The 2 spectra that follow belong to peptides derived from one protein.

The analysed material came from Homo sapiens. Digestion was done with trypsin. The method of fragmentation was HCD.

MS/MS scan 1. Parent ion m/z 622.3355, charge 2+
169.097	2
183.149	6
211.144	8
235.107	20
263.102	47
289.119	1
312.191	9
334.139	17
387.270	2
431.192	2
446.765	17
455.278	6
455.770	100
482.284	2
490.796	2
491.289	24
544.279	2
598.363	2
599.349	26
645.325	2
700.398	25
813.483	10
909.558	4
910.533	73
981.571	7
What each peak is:
387.27: y3
599.35: y5
700.40: y6
813.48: y7
910.53: y8
455.77: y8 2+
981.57: y9
491.29: y9 2+
263.10: b2
334.14: b3
431.19: b4
544.28: b5
645.33: b6
446.77: y8-H2O 2+
482.28: y9-H2O 2+
235.11: a2
169.10: AP internal
183.15: PL-CO internal
211.14: PL internal
312.19: PLT internal
Best candidate: DFAPLTPN[Deamidated]IVR, probability 0.99

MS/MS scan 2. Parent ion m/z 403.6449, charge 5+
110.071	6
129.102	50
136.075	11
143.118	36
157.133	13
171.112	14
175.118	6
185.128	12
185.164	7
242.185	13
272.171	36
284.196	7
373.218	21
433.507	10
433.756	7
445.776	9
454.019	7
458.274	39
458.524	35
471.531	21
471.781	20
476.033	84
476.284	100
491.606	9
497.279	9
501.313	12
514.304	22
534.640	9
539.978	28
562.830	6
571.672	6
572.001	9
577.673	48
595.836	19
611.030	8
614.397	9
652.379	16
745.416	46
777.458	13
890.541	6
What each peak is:
175.12: y1
272.17: y2
373.22: y3
501.31: y4
614.40: y5
777.46: y6
890.54: y7
445.78: y7 2+
514.30: y8 2+
595.84: y9 2+
652.38: y10 2+
745.42: y11 2+
497.28: y11 3+
539.98: y12 3+
577.67: y13 3+
185.13: b2
284.20: b3
562.83: b9 2+
157.13: a2
143.12: AV-CO internal
171.11: AV internal
242.19: LK internal
110.07: immonium H
136.08: immonium Y
Best candidate: IAVLKWLYHLYIKTPR, probability 0.99

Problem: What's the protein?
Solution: Protein VAC14 homolog (VAC14, Q08AM6).

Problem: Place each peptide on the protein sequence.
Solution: DFAPLTPNIVR (6-16), IAVLKWLYHLYIKTPR (419-434).

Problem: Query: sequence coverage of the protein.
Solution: The sequence coverage is 27 of 782 residues, equal to 3%.